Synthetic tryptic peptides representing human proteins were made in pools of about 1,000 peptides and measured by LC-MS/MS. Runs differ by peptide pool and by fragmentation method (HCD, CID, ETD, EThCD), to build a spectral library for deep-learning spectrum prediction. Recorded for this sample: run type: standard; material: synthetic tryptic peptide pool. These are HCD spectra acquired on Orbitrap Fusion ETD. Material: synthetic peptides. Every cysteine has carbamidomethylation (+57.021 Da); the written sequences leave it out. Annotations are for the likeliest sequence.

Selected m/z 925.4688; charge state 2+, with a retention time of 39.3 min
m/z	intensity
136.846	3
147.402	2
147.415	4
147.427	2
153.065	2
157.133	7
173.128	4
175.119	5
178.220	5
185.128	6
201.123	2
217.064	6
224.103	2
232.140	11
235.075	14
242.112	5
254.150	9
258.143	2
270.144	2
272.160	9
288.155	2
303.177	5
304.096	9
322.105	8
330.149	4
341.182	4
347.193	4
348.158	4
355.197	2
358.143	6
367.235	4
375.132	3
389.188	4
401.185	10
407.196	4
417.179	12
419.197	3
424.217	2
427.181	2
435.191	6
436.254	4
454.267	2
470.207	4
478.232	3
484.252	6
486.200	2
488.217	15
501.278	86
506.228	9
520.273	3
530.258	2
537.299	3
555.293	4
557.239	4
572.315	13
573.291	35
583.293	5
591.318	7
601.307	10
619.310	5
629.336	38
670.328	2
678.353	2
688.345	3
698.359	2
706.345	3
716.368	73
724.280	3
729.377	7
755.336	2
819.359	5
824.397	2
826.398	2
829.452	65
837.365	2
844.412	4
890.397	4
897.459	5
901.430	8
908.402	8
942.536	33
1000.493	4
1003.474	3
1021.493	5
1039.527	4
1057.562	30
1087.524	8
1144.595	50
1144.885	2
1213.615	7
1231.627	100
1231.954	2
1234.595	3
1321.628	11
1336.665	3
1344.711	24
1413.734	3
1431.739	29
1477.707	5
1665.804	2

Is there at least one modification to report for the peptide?
Yes, list oxidation on M4.

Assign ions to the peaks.
175.119 -> y1, 232.140 -> y2, 303.177 -> y3, 501.278 -> y5, 572.315 -> y6, 629.336 -> y7, 716.368 -> y8, 829.452 -> y9, 942.536 -> y10, 1057.562 -> y11, 1144.595 -> y12, 1231.627 -> y13, 1344.711 -> y14, 1431.739 -> y15, 1665.804 -> y17, 185.128 -> b2, 272.160 -> b3, 419.197 -> b4, 506.228 -> b5, 619.310 -> b6, 706.345 -> b7, 908.402 -> b9, 1021.493 -> b10, 484.252 -> y5-NH3, 555.293 -> y6-NH3, 698.359 -> y8-H2O, 1213.615 -> y13-H2O, 1413.734 -> y15-H2O, 824.397 -> y17-H2O++, 254.150 -> b3-H2O, 355.197 -> b4-CH4SO, 401.185 -> b4-H2O, 488.217 -> b5-H2O, 601.307 -> b6-H2O, 890.397 -> b9-H2O, 1003.474 -> b10-H2O, 157.133 -> a2, 478.232 -> a5, 591.318 -> a6, 678.353 -> a7, 173.128 -> LS-CO internal, 201.123 -> LS internal, 217.064 -> SM[Oxidation]-H2O internal, 235.075 -> SM[Oxidation] internal, 258.143 -> LSG internal, 270.144 -> APT internal, 288.155 -> SLS internal, 304.096 -> SM[Oxidation]S-H2O internal, 322.105 -> SM[Oxidation]S internal, 330.149 -> LSM[Oxidation]-H2O internal, 341.182 -> APTA internal, 348.158 -> LSM[Oxidation] internal, 435.191 -> LSM[Oxidation]S internal

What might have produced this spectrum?
ALSM[Oxidation]SLSSDILSGAPTAGR (prob. 0.99)
Likely also present: ATSIGVSFSVGDGVPEAEK, 2+, precursor 925.46. Ions: 347.193 -> y3, 573.291 -> y5, 729.377 -> y7, 844.412 -> y8, 901.430 -> y9, 1000.493 -> y10, 1087.524 -> y11, 1234.595 -> y12, 1321.628 -> y13, 1477.707 -> y15